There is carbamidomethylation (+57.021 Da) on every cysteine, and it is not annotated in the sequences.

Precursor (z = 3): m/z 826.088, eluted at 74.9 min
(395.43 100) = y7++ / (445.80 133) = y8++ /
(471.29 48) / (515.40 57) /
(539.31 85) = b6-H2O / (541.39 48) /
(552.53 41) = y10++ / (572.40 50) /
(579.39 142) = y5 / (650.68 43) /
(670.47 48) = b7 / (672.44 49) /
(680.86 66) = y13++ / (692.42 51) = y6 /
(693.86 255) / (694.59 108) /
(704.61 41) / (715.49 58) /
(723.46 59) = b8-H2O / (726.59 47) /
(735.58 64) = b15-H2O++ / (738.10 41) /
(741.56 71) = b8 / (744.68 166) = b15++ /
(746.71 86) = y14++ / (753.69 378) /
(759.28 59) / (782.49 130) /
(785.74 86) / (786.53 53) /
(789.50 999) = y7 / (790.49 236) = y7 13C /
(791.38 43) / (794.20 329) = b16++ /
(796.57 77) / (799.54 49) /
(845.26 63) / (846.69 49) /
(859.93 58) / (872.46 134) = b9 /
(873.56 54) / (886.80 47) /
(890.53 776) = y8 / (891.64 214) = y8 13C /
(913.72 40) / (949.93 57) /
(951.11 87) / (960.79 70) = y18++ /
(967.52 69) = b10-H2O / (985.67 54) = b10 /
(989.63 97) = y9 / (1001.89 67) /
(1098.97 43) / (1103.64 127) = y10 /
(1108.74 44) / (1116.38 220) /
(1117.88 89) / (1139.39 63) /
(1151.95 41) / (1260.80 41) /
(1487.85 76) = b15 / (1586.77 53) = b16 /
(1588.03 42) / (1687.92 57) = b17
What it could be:
1) EAPGMALAMLMGSLNVTPLGM(ox)LSR	0.99
PTMs: oxidation on M21; Elemental formula: C105H182N28O32S4; Bond coverage: 12 of 23; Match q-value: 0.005; Observed mass: 2475.242 Da; Residues whose order the peaks leave open: E1-A6, G12-L14, G20-R24

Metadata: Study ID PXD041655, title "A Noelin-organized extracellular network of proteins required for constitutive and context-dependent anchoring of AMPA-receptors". The study's record names Mus musculus and Rattus norvegicus. Recorded for this sample: method: Orbitrap Elite, nanoLC-MS/MS, CID top-10, positive; genotype: Noelin-1 knockout; treatment: affinity purification with anti-Noelin-1 antibody (commercial). Digest: trypsin. Dissociation method: CID. Fragment tolerance: 0.5 m/z.